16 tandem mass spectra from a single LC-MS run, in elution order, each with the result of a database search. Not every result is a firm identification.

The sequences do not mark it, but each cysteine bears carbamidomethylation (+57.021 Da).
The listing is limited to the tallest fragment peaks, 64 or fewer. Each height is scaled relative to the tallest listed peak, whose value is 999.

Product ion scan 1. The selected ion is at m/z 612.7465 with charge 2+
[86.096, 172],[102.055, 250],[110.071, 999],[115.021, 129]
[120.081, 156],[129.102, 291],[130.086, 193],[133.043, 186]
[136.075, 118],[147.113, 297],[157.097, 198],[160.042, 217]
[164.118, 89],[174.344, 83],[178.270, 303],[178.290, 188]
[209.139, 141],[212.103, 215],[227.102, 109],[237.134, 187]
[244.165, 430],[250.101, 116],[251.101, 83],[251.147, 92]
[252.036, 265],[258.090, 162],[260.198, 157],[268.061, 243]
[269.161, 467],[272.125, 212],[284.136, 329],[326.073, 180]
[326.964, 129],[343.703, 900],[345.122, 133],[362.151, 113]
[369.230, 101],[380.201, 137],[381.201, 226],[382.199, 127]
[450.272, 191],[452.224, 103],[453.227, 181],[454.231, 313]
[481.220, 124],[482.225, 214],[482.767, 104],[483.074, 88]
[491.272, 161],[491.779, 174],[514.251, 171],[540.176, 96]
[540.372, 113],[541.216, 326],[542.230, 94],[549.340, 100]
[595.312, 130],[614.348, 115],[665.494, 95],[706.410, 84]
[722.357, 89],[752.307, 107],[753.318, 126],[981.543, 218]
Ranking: {"SPCQPNPCHGA": 0.50}
Explained peaks: 110.071 [H immonium]; 133.043 [C(cam) immonium]; 157.097 [a_2]; 284.136 [y_3]; 345.122 [b_3]; 541.216 [y_5]; 752.307 [y_7]

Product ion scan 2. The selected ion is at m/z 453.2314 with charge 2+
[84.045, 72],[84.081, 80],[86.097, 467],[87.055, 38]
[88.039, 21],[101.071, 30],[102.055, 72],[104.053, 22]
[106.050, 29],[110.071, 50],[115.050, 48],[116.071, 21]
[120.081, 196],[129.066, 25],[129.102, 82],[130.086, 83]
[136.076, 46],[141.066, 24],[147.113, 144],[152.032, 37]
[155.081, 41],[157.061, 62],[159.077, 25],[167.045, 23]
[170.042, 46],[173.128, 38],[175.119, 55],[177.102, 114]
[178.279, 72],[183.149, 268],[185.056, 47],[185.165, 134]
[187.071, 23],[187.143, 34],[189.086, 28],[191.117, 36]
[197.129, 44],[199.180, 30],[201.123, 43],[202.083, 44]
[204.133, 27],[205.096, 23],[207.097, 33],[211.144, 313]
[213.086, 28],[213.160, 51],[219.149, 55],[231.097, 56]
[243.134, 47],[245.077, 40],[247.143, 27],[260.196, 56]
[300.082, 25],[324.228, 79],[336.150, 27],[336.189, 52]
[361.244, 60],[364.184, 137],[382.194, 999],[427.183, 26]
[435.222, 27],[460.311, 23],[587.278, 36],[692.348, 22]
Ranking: {"SNDEVTIK": 0.80}
Explained peaks: 84.045 [E-H2O immonium]; 84.081 [K-NH3 immonium]; 86.097 [L/I immonium]; 87.055 [N immonium]; 88.039 [D immonium]; 102.055 [E immonium]; 129.102 [y_1-H2O]; 130.086 [y_1-NH3]; 147.113 [y_1]; 185.056 [b_2-NH3]; 202.083 [b_2]; 260.196 [y_2]; 300.082 [b_3-NH3]; 361.244 [y_3]; 460.311 [y_4]

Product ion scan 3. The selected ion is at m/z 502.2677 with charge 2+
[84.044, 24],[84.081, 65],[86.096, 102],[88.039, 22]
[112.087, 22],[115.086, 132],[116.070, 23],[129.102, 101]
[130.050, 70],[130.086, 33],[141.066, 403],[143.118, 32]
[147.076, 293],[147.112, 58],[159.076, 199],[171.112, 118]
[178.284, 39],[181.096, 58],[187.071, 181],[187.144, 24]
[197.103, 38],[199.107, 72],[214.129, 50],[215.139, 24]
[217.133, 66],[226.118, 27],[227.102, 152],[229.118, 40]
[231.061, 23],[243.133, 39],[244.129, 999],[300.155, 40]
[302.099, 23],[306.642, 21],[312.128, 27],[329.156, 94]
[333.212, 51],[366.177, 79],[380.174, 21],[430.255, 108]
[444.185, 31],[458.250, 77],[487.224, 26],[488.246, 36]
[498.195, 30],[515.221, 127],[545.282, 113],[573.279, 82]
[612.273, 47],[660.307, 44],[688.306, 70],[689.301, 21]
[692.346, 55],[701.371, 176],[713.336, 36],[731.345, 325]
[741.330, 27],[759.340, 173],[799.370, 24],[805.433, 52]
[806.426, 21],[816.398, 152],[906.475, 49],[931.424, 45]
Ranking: {"PTLTEESVK": 0.85}
Residues the ladder does not order: T4-E6, S7-V8
Explained peaks: 84.044 [E-H2O immonium]; 84.081 [K-NH3 immonium]; 86.096 [L/I immonium]; 129.102 [y_1-H2O]; 130.086 [y_1-NH3]; 147.112 [y_1]; 171.112 [a_2]; 181.096 [b_2-H2O]; 199.107 [b_2]; 333.212 [y_3]; 692.346 [y_6]; 805.433 [y_7]; 906.475 [y_8]

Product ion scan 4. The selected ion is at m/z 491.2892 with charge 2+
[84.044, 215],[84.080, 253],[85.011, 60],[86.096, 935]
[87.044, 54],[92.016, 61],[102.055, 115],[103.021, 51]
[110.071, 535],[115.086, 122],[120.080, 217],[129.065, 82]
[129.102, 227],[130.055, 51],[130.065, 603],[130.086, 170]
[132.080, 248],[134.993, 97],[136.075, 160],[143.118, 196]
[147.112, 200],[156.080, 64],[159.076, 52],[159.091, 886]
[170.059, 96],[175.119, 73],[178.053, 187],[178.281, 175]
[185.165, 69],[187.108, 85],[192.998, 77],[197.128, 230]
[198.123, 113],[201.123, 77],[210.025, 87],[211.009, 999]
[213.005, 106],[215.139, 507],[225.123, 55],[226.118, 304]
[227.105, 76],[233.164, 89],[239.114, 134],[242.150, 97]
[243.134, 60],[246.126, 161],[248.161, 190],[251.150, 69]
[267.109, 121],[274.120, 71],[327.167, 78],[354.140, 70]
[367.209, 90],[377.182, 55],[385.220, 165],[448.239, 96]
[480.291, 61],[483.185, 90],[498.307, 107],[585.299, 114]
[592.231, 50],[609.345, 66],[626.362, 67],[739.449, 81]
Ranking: {"EILQIHTK": 0.95}
Residues the ladder does not order: E1-I2
Explained peaks: 84.044 [E-H2O immonium]; 84.080 [K-NH3 immonium]; 86.096 [L/I immonium]; 102.055 [a_1]; 110.071 [H immonium]; 129.102 [y_1-H2O]; 130.086 [y_1-NH3]; 147.112 [y_1]; 215.139 [a_2]; 225.123 [b_2-H2O]; 243.134 [b_2]; 248.161 [y_2]; 367.209 [y_3-H2O]; 385.220 [y_3]; 480.291 [y_4-H2O]; 498.307 [y_4]; 626.362 [y_5]; 739.449 [y_6]

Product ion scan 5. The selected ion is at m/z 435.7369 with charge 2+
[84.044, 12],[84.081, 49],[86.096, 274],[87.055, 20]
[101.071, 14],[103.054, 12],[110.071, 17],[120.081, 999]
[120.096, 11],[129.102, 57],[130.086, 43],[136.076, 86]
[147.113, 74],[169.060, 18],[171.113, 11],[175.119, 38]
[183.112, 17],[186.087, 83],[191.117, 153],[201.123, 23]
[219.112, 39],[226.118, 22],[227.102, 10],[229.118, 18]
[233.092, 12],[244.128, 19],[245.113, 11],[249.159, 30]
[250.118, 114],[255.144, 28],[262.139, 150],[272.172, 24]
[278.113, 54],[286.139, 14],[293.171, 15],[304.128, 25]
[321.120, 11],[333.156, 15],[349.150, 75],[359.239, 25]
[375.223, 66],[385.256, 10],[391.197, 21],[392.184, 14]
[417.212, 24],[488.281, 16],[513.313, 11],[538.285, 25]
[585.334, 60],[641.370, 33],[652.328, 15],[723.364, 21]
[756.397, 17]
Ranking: {"LGDPEALR": 0.65}
Explained peaks: 84.044 [E-H2O immonium]; 86.096 [L/I immonium]; 171.113 [b_2]; 175.119 [y_1]; 286.139 [b_3]; 293.171 [y_5^2]; 359.239 [y_3]; 488.281 [y_4]; 585.334 [y_5]

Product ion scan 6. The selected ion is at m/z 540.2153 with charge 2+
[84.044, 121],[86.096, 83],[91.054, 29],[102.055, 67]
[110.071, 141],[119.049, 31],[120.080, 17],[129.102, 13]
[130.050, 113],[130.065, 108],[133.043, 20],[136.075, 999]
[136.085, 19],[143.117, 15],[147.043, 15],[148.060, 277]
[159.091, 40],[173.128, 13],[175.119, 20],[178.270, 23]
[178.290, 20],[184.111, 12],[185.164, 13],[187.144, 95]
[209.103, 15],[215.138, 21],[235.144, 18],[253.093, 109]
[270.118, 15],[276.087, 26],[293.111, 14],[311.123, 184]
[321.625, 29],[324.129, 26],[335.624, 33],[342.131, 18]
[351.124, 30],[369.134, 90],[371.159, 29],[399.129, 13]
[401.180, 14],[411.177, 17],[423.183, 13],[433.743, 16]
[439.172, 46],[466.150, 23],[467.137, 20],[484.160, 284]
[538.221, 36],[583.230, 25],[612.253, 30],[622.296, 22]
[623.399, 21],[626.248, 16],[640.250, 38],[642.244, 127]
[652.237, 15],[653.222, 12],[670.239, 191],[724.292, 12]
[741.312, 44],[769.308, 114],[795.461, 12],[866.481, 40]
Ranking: {"CAHDWVYE": 0.98}
Residues the ladder does not order: C1-H3
Explained peaks: 84.044 [E-H2O immonium]; 102.055 [E immonium]; 110.071 [H immonium]; 130.050 [y_1-H2O]; 133.043 [a_1]; 136.075 [Y immonium]; 148.060 [y_1]; 159.091 [W immonium]; 209.103 [AH internal]; 253.093 [HD internal]; 293.111 [y_2-H2O]; 311.123 [y_2]; 324.129 [AHD internal]; 335.624 [b_5^2]; 351.124 [b_3-H2O]; 369.134 [b_3]; 401.180 [DWV internal]; 439.172 [HDW internal]; 466.150 [b_4-H2O]; 484.160 [b_4]; 642.244 [a_5]; 670.239 [b_5]; 741.312 [a_6]; 769.308 [b_6]

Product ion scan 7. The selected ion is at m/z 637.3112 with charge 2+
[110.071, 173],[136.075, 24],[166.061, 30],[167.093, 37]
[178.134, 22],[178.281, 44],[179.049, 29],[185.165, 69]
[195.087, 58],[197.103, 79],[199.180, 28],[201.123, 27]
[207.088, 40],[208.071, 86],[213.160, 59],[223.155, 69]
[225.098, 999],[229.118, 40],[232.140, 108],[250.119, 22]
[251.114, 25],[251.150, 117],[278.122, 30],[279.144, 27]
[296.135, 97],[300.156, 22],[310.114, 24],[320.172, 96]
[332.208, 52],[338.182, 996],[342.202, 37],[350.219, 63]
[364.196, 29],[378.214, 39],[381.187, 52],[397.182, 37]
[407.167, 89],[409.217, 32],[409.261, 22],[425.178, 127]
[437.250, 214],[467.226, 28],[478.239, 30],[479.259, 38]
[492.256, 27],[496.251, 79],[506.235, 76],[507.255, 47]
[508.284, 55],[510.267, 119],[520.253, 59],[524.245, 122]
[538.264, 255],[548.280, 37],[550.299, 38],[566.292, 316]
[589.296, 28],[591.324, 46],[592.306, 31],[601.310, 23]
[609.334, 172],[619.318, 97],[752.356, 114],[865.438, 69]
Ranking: {"VDGHLYELDGR": 0.55}
Explained peaks: 110.071 [H immonium]; 136.075 [Y immonium]; 232.140 [y_2]; 589.296 [y_5]; 752.356 [y_6]; 865.438 [y_7]

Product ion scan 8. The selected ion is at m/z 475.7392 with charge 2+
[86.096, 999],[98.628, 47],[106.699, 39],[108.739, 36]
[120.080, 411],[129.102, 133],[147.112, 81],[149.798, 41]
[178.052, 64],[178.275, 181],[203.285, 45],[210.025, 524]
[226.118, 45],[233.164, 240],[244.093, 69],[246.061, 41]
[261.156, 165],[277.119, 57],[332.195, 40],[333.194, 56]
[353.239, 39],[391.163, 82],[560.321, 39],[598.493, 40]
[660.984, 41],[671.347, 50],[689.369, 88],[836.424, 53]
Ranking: none found

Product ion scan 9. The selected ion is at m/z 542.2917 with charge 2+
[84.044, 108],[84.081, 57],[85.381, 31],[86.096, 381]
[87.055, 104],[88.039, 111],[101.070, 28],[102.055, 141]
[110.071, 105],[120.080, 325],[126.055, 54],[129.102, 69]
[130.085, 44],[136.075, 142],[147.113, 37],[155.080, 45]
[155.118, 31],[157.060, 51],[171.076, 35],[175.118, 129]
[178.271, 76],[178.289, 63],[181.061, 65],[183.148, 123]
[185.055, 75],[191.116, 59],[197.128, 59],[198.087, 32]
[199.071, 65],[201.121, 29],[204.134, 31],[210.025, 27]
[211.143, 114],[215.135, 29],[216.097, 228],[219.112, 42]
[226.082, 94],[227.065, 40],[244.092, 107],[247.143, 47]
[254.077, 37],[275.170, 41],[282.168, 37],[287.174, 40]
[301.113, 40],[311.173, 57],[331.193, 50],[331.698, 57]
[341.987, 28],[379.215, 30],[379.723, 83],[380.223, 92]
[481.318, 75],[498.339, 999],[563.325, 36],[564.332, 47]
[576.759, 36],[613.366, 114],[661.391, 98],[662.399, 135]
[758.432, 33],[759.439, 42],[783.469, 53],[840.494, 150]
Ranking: {"NEGGIDPLLR": 0.99}
Residues the ladder does not order: N1-E2, G4-I5, P7-L9
Explained peaks: 84.044 [E-H2O immonium]; 86.096 [L/I immonium]; 87.055 [a_1]; 88.039 [D immonium]; 102.055 [E immonium]; 175.118 [y_1]; 183.148 [PL-CO internal]; 211.143 [PL internal]; 216.097 [a_2]; 226.082 [b_2-H2O]; 227.065 [b_2-NH3]; 244.092 [b_2]; 301.113 [b_3]; 481.318 [y_4-NH3]; 498.339 [y_4]; 613.366 [y_5]; 783.469 [y_7]; 840.494 [y_8]

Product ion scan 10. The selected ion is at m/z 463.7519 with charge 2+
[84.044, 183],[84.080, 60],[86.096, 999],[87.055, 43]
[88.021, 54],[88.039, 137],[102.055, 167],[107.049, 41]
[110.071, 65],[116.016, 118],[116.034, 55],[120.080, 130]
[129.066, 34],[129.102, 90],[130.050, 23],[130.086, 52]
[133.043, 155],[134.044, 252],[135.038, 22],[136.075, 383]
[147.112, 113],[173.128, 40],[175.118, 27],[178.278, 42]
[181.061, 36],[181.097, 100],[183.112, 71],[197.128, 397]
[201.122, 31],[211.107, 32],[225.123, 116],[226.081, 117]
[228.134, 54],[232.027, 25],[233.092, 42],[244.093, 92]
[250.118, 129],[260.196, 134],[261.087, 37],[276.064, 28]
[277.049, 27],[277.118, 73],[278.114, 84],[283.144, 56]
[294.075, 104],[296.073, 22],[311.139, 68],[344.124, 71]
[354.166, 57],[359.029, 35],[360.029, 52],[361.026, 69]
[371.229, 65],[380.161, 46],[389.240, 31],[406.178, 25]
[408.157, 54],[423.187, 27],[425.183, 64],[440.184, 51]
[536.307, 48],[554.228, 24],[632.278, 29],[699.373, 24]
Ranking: {"INYFEIK": 0.75}
Explained peaks: 84.044 [E-H2O immonium]; 84.080 [K-NH3 immonium]; 86.096 [L/I immonium]; 87.055 [N immonium]; 102.055 [E immonium]; 120.080 [F immonium]; 129.102 [y_1-H2O]; 130.086 [y_1-NH3]; 136.075 [Y immonium]; 147.112 [y_1]; 211.107 [b_2-NH3]; 228.134 [b_2]; 260.196 [y_2]; 371.229 [y_3-H2O]; 389.240 [y_3]; 425.183 [NYF internal]; 440.184 [YFE internal]; 536.307 [y_4]; 699.373 [y_5]

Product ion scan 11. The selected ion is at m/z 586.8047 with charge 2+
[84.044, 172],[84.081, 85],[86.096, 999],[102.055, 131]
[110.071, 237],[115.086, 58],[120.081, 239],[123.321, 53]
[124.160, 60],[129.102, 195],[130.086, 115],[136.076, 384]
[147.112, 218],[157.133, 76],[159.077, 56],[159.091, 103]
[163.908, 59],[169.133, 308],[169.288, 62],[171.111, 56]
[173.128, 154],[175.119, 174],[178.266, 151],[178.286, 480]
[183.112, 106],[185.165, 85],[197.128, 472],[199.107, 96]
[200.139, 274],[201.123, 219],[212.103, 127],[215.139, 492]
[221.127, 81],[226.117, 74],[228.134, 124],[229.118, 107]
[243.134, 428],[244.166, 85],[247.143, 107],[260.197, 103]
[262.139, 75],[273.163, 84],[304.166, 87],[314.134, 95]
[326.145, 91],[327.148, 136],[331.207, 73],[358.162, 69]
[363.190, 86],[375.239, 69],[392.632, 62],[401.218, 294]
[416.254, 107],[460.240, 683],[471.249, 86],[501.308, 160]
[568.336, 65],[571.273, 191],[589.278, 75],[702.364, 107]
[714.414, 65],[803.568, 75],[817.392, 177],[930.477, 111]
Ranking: {"IEIDIEPTDK": 0.99}
Residues the ladder does not order: I1-E2
Explained peaks: 84.044 [E-H2O immonium]; 84.081 [K-NH3 immonium]; 86.096 [L/I immonium]; 102.055 [E immonium]; 129.102 [y_1-H2O]; 130.086 [y_1-NH3]; 147.112 [y_1]; 215.139 [a_2]; 243.134 [b_2]; 262.139 [y_2]; 314.134 [PTD internal]; 358.162 [EID internal]; 363.190 [y_3]; 460.240 [y_4]; 471.249 [b_4]; 571.273 [y_5-H2O]; 589.278 [y_5]; 702.364 [y_6]; 817.392 [y_7]; 930.477 [y_8]

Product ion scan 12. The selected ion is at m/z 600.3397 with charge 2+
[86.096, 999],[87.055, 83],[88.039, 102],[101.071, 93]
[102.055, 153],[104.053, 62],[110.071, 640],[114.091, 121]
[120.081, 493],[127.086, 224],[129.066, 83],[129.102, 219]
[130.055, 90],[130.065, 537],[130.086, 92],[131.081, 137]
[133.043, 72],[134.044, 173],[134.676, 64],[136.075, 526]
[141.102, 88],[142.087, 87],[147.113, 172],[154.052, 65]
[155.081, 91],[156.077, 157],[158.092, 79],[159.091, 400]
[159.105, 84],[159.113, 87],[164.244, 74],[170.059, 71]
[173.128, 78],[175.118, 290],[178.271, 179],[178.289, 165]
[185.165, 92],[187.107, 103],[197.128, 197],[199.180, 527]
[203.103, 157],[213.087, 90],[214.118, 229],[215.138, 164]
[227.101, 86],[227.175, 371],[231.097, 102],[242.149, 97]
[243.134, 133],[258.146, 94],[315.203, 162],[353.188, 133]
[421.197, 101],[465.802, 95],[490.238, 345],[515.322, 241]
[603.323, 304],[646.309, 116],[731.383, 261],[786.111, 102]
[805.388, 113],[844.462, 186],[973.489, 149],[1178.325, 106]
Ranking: {"LLELQISNNR": 0.99}
Residues the ladder does not order: S7-N9
Explained peaks: 86.096 [L/I immonium]; 87.055 [N immonium]; 101.071 [Q immonium]; 102.055 [E immonium]; 158.092 [y_1-NH3]; 175.118 [y_1]; 199.180 [a_2]; 227.175 [b_2]; 490.238 [y_4]; 603.323 [y_5]; 731.383 [y_6]; 844.462 [y_7]; 973.489 [y_8]

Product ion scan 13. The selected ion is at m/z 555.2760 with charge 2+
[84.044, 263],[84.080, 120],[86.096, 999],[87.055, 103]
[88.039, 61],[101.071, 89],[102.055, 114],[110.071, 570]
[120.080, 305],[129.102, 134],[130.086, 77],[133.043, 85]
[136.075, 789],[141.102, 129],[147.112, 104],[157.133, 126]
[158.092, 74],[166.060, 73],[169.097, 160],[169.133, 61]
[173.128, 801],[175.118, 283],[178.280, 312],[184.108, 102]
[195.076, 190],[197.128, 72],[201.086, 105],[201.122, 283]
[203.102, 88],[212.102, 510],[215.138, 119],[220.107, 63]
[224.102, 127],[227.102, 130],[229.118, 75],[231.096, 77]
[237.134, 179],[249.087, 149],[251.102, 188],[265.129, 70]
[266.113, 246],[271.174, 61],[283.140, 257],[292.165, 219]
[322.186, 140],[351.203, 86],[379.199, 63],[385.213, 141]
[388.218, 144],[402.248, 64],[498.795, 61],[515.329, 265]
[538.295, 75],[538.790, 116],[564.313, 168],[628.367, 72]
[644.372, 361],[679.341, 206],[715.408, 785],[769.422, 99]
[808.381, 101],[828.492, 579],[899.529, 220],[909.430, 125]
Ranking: {"SLTEDLEFR": 0.90}
Residues the ladder does not order: S1-L2, L6-E7
Explained peaks: 84.044 [E-H2O immonium]; 86.096 [L/I immonium]; 88.039 [D immonium]; 102.055 [E immonium]; 120.080 [F immonium]; 158.092 [y_1-NH3]; 173.128 [a_2]; 175.118 [y_1]; 201.122 [b_2]; 322.186 [y_2]; 564.313 [y_4]; 679.341 [y_5]; 808.381 [y_6]; 909.430 [y_7]

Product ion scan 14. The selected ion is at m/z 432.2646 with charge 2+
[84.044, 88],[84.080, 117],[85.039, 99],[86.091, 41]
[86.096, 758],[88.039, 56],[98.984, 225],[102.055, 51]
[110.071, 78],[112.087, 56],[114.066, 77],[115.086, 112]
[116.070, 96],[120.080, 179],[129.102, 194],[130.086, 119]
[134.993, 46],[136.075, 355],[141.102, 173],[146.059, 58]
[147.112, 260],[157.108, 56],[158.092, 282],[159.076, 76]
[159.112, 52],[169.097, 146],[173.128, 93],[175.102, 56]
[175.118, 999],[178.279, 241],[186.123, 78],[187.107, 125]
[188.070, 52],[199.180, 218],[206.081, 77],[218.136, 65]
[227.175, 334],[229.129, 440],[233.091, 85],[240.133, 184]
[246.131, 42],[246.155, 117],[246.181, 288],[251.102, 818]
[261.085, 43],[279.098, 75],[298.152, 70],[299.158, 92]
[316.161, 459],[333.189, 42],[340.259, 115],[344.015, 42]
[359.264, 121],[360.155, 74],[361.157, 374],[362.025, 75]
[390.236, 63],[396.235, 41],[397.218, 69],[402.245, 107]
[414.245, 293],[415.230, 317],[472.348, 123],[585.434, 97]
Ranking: {"DYILIVK": 0.80}
Explained peaks: 84.080 [K-NH3 immonium]; 86.096 [L/I immonium]; 88.039 [a_1]; 129.102 [y_1-H2O]; 130.086 [y_1-NH3]; 136.075 [Y immonium]; 147.112 [y_1]; 246.181 [y_2]; 251.102 [a_2]; 261.085 [b_2-H2O]; 279.098 [b_2]; 340.259 [ILI internal]; 359.264 [y_3]; 390.236 [YIL internal]; 472.348 [y_4]; 585.434 [y_5]

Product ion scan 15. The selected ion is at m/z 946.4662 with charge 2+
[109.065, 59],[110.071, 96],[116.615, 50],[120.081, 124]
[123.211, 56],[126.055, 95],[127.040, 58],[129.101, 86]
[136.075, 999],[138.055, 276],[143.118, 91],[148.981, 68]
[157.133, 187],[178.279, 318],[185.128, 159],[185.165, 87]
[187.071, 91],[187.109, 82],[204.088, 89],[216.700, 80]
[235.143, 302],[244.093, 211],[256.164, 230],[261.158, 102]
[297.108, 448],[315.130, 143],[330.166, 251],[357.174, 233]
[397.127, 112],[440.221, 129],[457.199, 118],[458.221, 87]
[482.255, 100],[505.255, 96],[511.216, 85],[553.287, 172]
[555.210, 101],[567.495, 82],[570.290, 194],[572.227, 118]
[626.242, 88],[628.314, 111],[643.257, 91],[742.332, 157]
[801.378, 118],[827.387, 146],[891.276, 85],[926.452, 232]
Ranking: {"AIAANEADAVTLDAGLVYD": 0.85}
Residues the ladder does not order: A1-I2, A4-E6, A7-A9, T11-V17, Y18-D19
Explained peaks: 136.075 [Y immonium]; 157.133 [a_2]; 185.128 [b_2]; 244.093 [DAG internal]; 256.164 [b_3]; 297.108 [y_2]; 315.130 [ANE internal]; 330.166 [TLD internal]; 357.174 [ADAV internal]; 570.290 [b_6]; 827.387 [b_9]; 926.452 [b_10]

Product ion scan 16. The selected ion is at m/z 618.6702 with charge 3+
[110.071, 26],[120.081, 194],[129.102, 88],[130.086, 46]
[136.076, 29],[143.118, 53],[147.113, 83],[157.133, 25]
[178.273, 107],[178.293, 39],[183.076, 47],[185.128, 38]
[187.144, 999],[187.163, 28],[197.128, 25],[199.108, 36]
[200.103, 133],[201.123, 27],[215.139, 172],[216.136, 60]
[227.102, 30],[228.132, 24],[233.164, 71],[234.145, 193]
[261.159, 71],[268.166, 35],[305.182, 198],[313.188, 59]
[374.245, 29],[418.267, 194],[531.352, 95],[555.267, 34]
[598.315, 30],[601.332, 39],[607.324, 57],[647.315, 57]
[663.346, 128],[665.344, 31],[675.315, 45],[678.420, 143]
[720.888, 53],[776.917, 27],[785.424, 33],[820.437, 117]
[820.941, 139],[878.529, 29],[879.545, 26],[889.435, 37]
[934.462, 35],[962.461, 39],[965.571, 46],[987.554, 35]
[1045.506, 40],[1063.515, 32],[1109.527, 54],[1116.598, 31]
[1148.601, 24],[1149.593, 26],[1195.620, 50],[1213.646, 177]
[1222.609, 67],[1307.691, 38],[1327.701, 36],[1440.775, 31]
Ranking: {"TLAQLNPESSLFIIASK with a sodium ion in place of a proton (+21.982 Da); the site is not settled": 0.90}
Explained peaks: 120.081 [F immonium]; 129.102 [y_1-H2O]; 130.086 [y_1-NH3]; 147.113 [y_1]; 157.133 [LA-CO internal]; 185.128 [LA internal]; 187.144 [a_2]; 197.128 [b_2-H2O]; 200.103 [AQ internal]; 201.123 [y_4-NH3^2]; 215.139 [b_2]; 216.136 [y_2-H2O]; 233.164 [LF-CO internal]; 234.145 [y_2]; 261.159 [LF internal]; 268.166 [b_3-H2O]; 305.182 [y_3]; 313.188 [LAQ internal]; 374.245 [LFI internal]; 418.267 [y_4]; 531.352 [y_5]; 598.315 [y_11-H2O^2]; 607.324 [y_11^2]; 678.420 [y_6]; 720.888 [y_13^2]; 820.437 [y_15^2]; 820.941 [y_15^2 iso1]; 878.529 [y_8]; 889.435 [b_8]; 965.571 [y_9]; 1045.506 [b_10-H2O]; 1063.515 [b_10]; 1116.598 [y_10]; 1195.620 [y_11-H2O]; 1213.646 [y_11]; 1327.701 [y_12]; 1440.775 [y_13]

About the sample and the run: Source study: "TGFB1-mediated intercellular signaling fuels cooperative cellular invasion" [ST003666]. Organism(s): Homo sapiens. Conditions of this sample: material: conditioned medium; strain: follower subpopulation. Protease for the digest: trypsin. For these measurements the instrument was Thermo Orbitrap Fusion Lumos Tribrid and fragmentation was done by HCD.